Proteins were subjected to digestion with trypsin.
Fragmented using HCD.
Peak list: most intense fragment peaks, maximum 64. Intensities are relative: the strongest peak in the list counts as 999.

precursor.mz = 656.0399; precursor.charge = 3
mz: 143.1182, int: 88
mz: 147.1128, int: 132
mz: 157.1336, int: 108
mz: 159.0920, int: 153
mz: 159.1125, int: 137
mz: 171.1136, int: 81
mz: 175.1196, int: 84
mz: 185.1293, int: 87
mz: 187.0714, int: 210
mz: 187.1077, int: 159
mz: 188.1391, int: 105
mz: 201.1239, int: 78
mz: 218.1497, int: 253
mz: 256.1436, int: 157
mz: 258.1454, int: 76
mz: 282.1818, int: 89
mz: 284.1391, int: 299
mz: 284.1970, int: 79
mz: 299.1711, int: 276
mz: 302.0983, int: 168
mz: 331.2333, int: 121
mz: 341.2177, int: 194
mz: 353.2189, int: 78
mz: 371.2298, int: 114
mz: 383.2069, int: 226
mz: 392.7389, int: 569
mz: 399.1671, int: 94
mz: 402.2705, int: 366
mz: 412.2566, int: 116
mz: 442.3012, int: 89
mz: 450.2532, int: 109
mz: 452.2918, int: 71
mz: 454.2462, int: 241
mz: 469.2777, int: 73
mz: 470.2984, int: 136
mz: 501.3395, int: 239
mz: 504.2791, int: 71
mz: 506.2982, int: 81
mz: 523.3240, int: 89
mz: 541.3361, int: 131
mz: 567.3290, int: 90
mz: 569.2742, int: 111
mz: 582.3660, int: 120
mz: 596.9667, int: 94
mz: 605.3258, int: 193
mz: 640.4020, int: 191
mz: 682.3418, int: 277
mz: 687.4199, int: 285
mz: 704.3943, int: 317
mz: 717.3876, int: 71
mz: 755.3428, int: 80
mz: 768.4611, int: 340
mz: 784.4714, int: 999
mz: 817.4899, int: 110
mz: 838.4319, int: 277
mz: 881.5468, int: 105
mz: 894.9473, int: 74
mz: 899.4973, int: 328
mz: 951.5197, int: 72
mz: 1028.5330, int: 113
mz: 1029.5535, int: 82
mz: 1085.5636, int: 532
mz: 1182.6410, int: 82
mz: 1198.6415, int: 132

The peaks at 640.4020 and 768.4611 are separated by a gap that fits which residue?
The difference is 128.0591, which corresponds to glutamine (Q), residue mass 128.0586.

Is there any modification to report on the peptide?
Yes, the peptide bears acetylation on K6.

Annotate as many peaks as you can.
147.11 y1 +K
218.15 y2 +A
331.23 y3 +I
402.27 y4 +A
501.34 y5 +V
687.42 y6 +W
784.47 y7 +P
392.74 y7^2
899.50 y8 +D
450.25 y8^2
1028.53 y9 +E
1085.56 y10 +G
1198.64 y11 +L
187.11 b2 +VS
470.30 b5 +LGL
640.40 b6 +K(+42.01)
768.46 b7 +Q
881.55 b8 +L
1182.64 b11 +GED
201.12 y2-NH3
282.18 b3-H2O
159.11 a2
442.30 a5
157.13 internal-AI-CO
171.11 internal-LG
185.13 internal-AI
187.07 internal-GE
256.14 internal-PW-CO
258.15 internal-SLG
284.14 internal-PW
284.20 internal-LK(+42.01)
299.17 internal-K(+42.01)Q
302.10 internal-GED
341.22 internal-GLK(+42.01)
371.23 internal-SLGL
383.21 internal-PWV
399.17 internal-DPW
412.26 internal-LK(+42.01)Q
454.25 internal-PWVA
469.28 internal-GLK(+42.01)Q
567.33 internal-PWVAI
143.12 Imm-K(ac)
159.09 Imm-W

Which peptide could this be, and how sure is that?
- VSLGLK(+42.01)QLGEDPWVAIAK (90%)

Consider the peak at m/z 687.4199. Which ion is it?
That's y6 at m/z 687.4199, in other words the last 6 residues (WVAIAK), charge 1+.

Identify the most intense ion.
Assignment for m/z 784.4714: y7, i.e. the last 7 residues (PWVAIAK), charge 1+.

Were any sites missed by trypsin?
None were missed.